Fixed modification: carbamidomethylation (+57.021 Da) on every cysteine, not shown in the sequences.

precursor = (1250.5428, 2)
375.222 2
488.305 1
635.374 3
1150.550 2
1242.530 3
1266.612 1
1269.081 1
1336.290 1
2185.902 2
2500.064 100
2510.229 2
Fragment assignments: [(375.22, "y3+ +LDK"), (488.31, "y4+ +I"), (635.37, "y5+ +F"), (1266.61, "y10+")]
Sequence: VSETENGDECLDWNSEFILDK, probability 0.60
Precursor neutral mass: 2499.071 Da

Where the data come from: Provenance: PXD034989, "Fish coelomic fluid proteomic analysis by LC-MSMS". Digestion: trypsin. Analysis was carried out on timsTOF Pro.